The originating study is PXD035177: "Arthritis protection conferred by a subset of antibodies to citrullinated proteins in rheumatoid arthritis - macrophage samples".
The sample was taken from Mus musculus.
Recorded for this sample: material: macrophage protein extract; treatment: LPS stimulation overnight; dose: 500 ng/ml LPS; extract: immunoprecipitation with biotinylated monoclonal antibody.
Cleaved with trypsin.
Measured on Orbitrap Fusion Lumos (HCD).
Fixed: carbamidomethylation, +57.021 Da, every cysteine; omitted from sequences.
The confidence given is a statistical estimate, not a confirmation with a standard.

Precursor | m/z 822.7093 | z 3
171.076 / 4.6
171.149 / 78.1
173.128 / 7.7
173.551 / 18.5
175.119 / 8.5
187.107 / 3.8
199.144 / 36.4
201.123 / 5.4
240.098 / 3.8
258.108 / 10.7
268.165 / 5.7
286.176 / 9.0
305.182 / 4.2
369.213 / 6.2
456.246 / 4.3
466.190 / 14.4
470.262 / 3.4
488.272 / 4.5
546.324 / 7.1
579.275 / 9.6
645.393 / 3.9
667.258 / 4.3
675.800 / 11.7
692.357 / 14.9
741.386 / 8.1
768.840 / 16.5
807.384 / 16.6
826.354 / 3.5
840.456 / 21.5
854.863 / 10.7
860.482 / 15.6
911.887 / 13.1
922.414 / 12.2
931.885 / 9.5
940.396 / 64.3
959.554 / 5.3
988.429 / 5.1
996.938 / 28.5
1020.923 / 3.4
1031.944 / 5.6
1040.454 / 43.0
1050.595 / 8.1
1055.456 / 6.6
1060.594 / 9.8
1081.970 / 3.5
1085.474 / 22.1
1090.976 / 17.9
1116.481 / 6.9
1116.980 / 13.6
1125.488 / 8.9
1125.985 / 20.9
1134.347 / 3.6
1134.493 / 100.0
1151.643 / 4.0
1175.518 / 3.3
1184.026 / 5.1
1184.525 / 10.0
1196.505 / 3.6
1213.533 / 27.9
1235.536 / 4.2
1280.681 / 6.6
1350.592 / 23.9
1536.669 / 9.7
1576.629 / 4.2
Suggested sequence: VVSTSLGNGDWHQYDDIICMR, secure
Modified residues: only the fixed ones | Formula: C105H160N30O35S2 | Calculated mass: 2465.1104 Da | Mass error: -1.7 ppm | Intensity explained: 79% | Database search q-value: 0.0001 | Neutral mass: 2465.106 Da
Marked peaks:
175.119  y1
466.190  y3
579.275  y4
692.357  y5
807.384  y6
922.414  y7
1085.474  y8
1213.533  y9
1350.592  y10
675.800  y10^2
1536.669  y11
768.840  y11^2
826.354  y12^2
854.863  y13^2
911.887  y14^2
940.396  y15^2
996.938  y16^2
1040.454  y17^2
1090.976  y18^2
1134.493  y19^2
1184.026  y20^2
199.144  b2
286.176  b3
1196.505  y9-NH3
931.885  y15-NH3^2
988.429  y16-NH3^2
1031.944  y17-NH3^2
1081.970  y18-H2O^2
1125.488  y19-H2O^2
1125.985  y19-NH3^2
1175.518  y20-NH3^2
268.165  b3-H2O
369.213  b4-H2O
456.246  b5-H2O
171.149  a2
173.128  SL-CO internal
187.107  VS internal
201.123  SL internal
1184.525  y20^2+i